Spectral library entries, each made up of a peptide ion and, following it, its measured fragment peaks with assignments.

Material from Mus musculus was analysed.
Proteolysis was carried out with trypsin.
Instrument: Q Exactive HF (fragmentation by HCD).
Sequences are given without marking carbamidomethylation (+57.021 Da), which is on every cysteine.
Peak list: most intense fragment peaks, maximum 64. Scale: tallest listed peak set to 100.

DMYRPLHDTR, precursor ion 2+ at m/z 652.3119
276.166  100% (y2)
280.095  83%
1028.458  50% (b8)
260.106  25%
345.194  19%
318.147  18%
175.118  17% (y1)
738.387  16% (y6)
216.097  15%
129.102  15%
136.075  13% (imm. Y)
913.427  11% (b7)
594.800  10% (y9(2+))
147.112  10%
203.084  10%
263.068  10%
373.188  9%
244.164  9%
219.079  9% (a2)
262.085  9%
566.238  8% (b4)
143.117  8%
188.066  7%
262.137  7%
277.161  6%
520.222  6%
643.803  6% (p-17(2+))
249.160  6%
259.139  6% (y2-17)
130.086  6%
450.200  6%
393.179  6%
375.221  6%
303.144  5%
956.481  5%
244.130  5%
127.086  5%
261.129  5%
278.153  5%
456.227  5%
492.228  5%
232.139  5%
171.113  5%
175.091  5%
588.277  4%
463.225  4%
247.075  4% (b2)
155.081  4%
407.138  4%
1052.531  4%
1011.441  4% (b8-17)
643.308  4% (p-18(2+))
361.185  4% (y6-17(2+))
914.417  3%
930.434  3%
158.091  3% (y1-17)
449.184  3%
250.159  3%
634.284  3%
281.095  3%
386.197  3%
444.221  3%
679.817  3%
171.075  3%
Assignment confidence: 99%